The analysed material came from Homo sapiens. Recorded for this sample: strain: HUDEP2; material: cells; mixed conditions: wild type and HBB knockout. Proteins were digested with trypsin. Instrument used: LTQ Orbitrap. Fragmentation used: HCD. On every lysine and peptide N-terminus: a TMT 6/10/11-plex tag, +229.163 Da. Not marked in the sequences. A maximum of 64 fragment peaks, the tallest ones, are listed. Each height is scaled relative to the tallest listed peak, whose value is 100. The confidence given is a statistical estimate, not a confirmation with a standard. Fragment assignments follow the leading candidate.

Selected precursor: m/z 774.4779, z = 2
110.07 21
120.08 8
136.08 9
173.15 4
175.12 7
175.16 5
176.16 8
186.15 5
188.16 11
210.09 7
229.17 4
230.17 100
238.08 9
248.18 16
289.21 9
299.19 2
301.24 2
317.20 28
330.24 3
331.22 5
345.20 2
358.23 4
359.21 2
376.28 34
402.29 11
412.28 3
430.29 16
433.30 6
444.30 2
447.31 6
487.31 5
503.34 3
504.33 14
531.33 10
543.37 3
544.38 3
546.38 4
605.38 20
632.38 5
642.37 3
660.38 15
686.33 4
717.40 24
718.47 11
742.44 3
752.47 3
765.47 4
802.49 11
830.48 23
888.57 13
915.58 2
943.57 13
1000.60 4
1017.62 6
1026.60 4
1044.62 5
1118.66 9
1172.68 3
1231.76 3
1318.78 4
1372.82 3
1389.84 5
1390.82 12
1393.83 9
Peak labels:
m/z 376.28: y1 +K
m/z 504.33: y2 +Q
m/z 605.38: y3 +T
m/z 718.47: y4 +L
m/z 888.57: y6 +GL
m/z 1017.62: y7 +E
m/z 1118.66: y8 +T
m/z 317.20: b1 +S
m/z 430.29: b2 +I
m/z 531.33: b3 +T
m/z 660.38: b4 +E
m/z 717.40: b5 +G
m/z 830.48: b6 +L
m/z 943.57: b7 +L
m/z 1044.62: b8 +T
m/z 1172.68: b9 +Q
m/z 487.31: y2-NH3
m/z 412.28: b2-H2O
m/z 642.37: b4-H2O
m/z 1026.60: b8-H2O
m/z 289.21: a1
m/z 402.29: a2
m/z 503.34: a3
m/z 632.38: a4
m/z 802.49: a6
m/z 915.58: a7
m/z 765.47: prec-H2O 2+
m/z 230.17: whole tag
Possible sequences:
  SITEGLLTQK: near certain, 99%
PTMs: only the fixed ones
Error: +4.9 ppm
Source protein: Protein Abitram (ABITRAM, Q9NX38)
Protein positions: 155-164